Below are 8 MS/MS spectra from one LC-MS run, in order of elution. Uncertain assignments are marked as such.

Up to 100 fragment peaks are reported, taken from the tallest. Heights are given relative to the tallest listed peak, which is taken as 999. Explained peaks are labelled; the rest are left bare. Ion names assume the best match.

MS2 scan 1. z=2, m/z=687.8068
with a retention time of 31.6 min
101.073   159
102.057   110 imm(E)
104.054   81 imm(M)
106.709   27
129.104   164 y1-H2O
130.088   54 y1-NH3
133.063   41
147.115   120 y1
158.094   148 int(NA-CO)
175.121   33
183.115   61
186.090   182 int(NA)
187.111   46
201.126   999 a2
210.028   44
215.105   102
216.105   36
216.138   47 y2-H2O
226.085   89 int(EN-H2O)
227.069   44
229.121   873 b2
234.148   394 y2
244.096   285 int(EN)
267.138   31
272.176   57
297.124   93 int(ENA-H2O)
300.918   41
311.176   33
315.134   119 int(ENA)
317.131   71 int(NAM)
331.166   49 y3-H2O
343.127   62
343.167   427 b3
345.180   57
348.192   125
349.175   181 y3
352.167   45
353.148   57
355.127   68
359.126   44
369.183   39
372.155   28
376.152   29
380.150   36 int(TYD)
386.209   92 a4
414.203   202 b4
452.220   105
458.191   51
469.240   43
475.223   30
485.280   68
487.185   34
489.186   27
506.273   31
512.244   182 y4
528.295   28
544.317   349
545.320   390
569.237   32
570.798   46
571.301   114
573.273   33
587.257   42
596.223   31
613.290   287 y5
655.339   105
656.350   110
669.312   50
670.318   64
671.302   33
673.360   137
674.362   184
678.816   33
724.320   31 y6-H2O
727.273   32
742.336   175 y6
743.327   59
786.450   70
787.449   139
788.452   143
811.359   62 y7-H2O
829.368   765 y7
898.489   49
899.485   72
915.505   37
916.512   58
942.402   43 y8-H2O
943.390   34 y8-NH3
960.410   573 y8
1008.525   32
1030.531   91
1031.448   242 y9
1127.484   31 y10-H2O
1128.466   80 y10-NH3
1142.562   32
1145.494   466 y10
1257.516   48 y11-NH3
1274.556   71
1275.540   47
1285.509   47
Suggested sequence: VENAMSETYDSK isolated at M+1
Reliability: almost certain
Alternative assignments: -
Formula: C56H88N14O24S; Cleavages seen: 10 of 11; Order taken from the database: V1-E2

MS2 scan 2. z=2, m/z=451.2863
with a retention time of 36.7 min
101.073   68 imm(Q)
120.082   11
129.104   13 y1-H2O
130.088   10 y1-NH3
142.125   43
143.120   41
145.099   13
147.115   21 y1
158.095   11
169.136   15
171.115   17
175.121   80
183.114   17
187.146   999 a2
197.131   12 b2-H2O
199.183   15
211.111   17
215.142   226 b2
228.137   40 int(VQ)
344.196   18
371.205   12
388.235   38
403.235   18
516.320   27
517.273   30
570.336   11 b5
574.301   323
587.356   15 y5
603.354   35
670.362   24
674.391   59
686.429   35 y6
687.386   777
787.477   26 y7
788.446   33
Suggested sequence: LTVQQAIK isolated at M+1
Reliability: more likely than not
Alternative assignments: -

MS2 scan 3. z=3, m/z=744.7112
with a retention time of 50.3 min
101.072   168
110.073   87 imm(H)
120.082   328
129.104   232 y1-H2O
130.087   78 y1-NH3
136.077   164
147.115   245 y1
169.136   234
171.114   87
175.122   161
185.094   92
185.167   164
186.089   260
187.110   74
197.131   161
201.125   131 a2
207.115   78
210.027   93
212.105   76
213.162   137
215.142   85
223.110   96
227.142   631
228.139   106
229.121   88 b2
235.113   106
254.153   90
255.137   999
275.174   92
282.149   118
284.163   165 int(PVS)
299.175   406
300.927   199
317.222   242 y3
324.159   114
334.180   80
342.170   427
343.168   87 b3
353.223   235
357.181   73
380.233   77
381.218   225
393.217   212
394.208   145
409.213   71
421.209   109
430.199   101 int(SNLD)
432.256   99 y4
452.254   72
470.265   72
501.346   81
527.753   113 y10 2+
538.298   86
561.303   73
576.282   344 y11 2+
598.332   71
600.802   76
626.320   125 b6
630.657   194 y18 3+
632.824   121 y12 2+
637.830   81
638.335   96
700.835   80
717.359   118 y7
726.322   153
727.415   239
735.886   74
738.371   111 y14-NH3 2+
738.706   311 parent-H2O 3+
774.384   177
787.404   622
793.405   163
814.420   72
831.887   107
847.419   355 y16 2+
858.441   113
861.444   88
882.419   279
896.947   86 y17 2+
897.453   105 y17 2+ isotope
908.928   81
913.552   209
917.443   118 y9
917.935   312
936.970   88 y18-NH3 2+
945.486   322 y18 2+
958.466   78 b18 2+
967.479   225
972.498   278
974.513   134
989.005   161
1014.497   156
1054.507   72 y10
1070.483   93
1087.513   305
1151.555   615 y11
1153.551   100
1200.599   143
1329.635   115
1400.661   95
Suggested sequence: LDNPVSNLDLPHEAGNNDGLK
Reliability: almost certain
Alternative assignments: -
Formula: C94H150N28O35; Cleavages seen: 13 of 20; Order taken from the database: L1-D2, N7-D9, E13-A14, G15-N17, G19-L20

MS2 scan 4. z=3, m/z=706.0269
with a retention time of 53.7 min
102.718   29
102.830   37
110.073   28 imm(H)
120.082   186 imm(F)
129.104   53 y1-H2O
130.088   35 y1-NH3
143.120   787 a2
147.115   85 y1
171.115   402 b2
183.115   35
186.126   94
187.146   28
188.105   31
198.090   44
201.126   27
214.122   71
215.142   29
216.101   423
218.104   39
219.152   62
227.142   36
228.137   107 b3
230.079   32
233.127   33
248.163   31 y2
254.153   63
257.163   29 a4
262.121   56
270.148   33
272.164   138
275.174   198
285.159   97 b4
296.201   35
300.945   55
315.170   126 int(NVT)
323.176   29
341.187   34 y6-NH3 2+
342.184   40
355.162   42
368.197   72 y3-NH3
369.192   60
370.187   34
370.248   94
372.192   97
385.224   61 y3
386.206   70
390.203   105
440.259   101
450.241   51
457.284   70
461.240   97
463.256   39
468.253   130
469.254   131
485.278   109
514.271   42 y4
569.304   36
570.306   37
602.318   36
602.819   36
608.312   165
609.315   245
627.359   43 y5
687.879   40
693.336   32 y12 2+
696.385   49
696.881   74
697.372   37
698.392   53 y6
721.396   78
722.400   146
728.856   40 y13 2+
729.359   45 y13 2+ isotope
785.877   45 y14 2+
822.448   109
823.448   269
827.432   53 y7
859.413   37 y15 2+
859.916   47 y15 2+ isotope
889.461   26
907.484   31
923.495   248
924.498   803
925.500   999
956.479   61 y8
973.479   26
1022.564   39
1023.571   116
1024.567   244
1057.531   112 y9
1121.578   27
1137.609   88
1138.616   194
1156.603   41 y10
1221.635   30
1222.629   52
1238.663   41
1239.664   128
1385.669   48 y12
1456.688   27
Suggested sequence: GLGGLFNAN[+0.9840]NVTEEALEHTK isolated at M+1
Reliability: about even
Alternative assignments: GLGGLFNANN[+0.9840]VTEEALEHTK isolated at M+1 [about even]

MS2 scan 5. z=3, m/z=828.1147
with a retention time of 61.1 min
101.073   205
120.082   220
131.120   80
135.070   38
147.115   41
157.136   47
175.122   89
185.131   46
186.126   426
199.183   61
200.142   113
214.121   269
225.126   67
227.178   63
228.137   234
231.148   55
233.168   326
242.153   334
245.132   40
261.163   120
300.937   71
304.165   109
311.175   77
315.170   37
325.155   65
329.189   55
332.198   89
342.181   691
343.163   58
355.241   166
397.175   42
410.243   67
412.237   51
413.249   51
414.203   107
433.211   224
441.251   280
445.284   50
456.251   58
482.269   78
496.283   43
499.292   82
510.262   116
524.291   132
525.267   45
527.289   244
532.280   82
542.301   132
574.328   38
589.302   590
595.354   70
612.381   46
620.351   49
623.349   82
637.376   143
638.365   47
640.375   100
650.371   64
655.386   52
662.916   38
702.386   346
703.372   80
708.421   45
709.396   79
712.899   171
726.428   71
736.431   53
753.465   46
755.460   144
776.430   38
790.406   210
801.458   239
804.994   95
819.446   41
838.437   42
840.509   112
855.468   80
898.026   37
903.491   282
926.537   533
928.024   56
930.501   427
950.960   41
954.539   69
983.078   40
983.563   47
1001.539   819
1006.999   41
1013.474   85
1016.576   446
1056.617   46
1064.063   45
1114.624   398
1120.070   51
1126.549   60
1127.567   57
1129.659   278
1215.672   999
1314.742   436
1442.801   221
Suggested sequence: no peptide assigned

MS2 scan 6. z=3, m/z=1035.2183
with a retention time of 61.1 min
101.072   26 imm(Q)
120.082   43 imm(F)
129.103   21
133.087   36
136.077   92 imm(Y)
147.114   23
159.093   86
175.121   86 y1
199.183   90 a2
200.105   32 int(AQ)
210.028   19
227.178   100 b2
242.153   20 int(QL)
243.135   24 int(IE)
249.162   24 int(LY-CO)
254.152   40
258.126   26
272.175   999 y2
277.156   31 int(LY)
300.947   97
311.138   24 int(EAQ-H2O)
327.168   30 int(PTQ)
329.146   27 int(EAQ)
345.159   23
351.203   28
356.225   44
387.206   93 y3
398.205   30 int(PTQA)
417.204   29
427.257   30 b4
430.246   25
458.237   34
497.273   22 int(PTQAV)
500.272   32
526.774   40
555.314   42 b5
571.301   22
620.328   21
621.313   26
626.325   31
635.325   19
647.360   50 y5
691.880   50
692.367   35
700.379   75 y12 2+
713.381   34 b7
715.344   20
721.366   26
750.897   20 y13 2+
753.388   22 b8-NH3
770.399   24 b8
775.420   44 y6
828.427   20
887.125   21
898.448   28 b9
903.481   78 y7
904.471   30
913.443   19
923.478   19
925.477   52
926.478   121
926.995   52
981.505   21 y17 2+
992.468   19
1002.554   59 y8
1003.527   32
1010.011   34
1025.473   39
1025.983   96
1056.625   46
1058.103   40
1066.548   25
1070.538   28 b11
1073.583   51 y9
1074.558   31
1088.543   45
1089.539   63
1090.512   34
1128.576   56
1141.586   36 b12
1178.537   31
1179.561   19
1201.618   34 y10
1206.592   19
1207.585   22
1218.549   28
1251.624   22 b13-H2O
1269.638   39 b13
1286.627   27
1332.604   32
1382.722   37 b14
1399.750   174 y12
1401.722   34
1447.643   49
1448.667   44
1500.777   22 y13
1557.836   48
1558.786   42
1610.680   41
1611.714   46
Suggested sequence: LIEAQGTGQTAAQLYGTPTQAVQQFLDPR isolated at M+1
Reliability: almost certain
Alternative assignments: -
Formula: C136H216N38O45; Cleavages seen: 21 of 28; Order taken from the database: E3-A4, G6-T7, T10-A11, Y15-G16, P18-T19, F25-L26

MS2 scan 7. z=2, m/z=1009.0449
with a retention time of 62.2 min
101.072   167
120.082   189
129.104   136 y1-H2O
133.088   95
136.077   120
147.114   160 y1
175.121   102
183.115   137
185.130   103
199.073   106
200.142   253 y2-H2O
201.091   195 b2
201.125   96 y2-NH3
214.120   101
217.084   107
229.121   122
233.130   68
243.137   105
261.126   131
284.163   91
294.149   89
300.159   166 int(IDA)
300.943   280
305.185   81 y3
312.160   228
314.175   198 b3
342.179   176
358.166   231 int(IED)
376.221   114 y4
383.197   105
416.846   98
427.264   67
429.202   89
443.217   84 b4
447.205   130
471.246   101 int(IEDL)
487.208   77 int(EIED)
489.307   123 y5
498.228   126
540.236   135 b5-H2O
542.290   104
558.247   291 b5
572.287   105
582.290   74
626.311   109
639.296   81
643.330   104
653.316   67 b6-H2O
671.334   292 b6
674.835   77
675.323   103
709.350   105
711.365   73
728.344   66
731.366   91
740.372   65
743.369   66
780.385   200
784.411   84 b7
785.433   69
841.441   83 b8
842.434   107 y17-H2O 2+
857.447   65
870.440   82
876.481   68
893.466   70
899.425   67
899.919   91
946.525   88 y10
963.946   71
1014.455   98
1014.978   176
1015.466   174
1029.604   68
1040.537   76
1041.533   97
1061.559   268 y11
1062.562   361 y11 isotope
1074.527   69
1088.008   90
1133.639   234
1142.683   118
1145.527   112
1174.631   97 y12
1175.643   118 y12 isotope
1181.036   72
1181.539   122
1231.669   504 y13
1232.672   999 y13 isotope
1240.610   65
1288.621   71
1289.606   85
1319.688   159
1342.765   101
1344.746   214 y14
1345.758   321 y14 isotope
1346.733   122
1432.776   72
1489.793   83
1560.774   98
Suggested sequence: AEIEDLIGIDASEAVLASAK isolated at M+2
Reliability: almost certain
Alternative assignments: -
Formula: C87H147N21O33; Cleavages seen: 13 of 19; Order taken from the database: A1-E2, A11-V15, S18-A19

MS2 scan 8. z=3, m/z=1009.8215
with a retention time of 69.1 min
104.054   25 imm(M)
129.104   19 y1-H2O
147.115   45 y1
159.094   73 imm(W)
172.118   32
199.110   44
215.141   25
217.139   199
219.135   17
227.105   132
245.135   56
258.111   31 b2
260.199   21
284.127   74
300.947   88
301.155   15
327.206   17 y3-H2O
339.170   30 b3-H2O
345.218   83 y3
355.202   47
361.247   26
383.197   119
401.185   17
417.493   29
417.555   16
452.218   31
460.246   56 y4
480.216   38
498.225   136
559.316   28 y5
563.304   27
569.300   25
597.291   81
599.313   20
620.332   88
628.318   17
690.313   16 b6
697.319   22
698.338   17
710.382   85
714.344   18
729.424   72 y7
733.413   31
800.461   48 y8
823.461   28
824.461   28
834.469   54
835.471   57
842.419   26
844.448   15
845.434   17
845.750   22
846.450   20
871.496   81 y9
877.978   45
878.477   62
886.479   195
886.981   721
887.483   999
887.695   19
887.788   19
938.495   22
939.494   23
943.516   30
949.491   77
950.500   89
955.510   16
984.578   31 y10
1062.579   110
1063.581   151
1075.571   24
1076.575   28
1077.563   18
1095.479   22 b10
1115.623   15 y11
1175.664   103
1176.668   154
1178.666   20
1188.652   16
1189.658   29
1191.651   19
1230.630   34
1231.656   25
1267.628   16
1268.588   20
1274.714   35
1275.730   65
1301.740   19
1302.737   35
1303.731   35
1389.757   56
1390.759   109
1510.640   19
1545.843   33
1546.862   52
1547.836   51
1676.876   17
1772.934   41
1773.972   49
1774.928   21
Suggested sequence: EQVEGFGYNAATN[+0.9840]EWVDMIAAGIVDPTK isolated at M+1
Reliability: about even
Alternative assignments: EQVEGFGYNAATNEWVDMIAAGIVDPTK isolated at M+2 [less likely]; EQVEGFGYN[+0.9840]AATNEWVDMIAAGIVDPTK isolated at M+1 [less likely]

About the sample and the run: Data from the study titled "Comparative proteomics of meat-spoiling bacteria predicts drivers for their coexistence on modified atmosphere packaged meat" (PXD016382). Conditions of this sample: material: bacterial cells; medium: meat simulation medium; time: exponential growth phase. Proteolytic enzyme: trypsin. Recorded with HCD fragmentation (instrument: Q Exactive HF-X).